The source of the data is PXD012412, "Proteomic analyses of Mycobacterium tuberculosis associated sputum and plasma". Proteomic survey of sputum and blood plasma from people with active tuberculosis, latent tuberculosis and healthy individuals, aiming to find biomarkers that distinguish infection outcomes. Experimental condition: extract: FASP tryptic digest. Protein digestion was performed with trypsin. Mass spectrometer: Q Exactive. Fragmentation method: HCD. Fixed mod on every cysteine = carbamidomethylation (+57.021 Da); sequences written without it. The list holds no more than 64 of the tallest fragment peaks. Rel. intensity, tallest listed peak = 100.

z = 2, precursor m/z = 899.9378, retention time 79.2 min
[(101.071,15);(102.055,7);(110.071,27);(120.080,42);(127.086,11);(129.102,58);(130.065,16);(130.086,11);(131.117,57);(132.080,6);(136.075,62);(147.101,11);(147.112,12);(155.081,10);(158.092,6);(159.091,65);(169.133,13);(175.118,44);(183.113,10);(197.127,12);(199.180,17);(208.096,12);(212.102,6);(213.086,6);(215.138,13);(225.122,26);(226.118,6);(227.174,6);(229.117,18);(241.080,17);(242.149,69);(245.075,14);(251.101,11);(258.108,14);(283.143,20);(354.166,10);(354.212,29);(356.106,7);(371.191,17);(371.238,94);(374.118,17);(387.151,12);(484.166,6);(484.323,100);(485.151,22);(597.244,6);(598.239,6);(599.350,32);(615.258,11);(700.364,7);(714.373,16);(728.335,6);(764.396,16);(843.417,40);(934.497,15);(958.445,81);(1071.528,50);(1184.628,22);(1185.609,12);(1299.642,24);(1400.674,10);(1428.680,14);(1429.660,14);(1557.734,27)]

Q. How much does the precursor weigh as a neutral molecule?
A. 1797.861 Da; that is (m/z − 1.00728) times 2.

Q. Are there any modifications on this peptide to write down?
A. No modification to report.

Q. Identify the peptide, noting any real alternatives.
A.
1. LQEEDLIDEDDIPVR (0.99)

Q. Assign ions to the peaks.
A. 175.118 is y1; 371.238 is y3; 484.323 is y4; 599.350 is y5; 714.373 is y6; 843.417 is y7; 958.445 is y8; 1071.528 is y9; 1299.642 is y11; 1428.680 is y12; 1557.734 is y13; 242.149 is b2; 371.191 is b3; 615.258 is b5; 158.092 is y1-NH3; 354.212 is y3-NH3; 225.122 is b2-NH3; 354.166 is b3-NH3; 597.244 is b5-H2O; 598.239 is b5-NH3; 169.133 is int. PV-CO; 197.127 is int. PV; 199.180 is int. LI-CO; 227.174 is int. LI; 229.117 is int. DL; 245.075 is int. ED; 258.108 is int. QE; 356.106 is int. EED-H2O; 374.118 is int. EED; 387.151 is int. QEE; 101.071 is Q immonium; 102.055 is E immonium